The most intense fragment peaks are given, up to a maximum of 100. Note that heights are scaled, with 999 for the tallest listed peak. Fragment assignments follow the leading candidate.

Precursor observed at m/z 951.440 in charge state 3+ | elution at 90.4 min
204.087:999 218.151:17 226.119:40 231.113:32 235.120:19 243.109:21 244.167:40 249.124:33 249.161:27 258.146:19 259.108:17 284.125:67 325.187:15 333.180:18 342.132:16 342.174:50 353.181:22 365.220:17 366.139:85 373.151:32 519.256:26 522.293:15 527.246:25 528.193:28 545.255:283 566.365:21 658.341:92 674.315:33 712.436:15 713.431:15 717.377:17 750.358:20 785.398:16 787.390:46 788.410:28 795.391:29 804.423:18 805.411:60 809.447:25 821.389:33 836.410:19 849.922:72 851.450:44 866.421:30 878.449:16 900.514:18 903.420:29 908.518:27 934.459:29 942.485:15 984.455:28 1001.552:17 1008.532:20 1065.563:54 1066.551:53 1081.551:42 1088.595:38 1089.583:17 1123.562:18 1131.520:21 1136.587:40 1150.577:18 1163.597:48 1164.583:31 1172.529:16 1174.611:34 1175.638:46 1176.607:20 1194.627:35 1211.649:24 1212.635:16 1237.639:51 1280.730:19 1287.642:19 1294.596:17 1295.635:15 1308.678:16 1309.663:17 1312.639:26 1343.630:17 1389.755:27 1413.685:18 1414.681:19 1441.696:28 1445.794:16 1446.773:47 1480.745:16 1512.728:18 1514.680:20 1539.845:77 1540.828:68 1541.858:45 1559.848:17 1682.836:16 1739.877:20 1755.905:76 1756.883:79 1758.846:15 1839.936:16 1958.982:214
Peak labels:
204.087,HexNAc
243.109,GNA internal
249.161,a2
333.180,y3
342.132,PDE internal
366.139,HexHexNAc
519.256,b5
527.246,y5-H2O
528.193,Hex2HexNAc
545.255,y5
658.341,y6
674.315,b7-NH3
787.390,b8-NH3
788.410,y15-NH3^2+
804.423,b8
805.411,y7
878.449,Y0^2+
934.459,b9-NH3
1065.563,y9
1081.551,b10-NH3
1136.587,y10
1194.627,b11-NH3
1211.649,b11
1237.639,y11
1308.678,b12
1755.905,Y0
1958.982,Y1
Proposed peptide: YLGN(HexNAc3Hex3)ATAIFFLPDEGK with an M+1 precursor, 0.90
Modifications: an N-glycan of composition HexNAc3Hex3 on N4 | Formula: C125H191N21O54 | Calculated mass: 2850.2845 Da | Explained intensity: 54% | Protein's organism: Homo sapiens

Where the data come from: Organism of origin: Homo sapiens. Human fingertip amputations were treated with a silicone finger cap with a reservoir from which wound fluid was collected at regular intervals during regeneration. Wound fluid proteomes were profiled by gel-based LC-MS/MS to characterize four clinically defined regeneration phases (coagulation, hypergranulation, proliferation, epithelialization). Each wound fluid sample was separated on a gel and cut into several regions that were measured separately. Experimental condition: material: wound fluid; clinical group: fingertip amputation wound; treatment: silicone finger cap. Digested with trypsin. The peptides were measured on Q Exactive HF.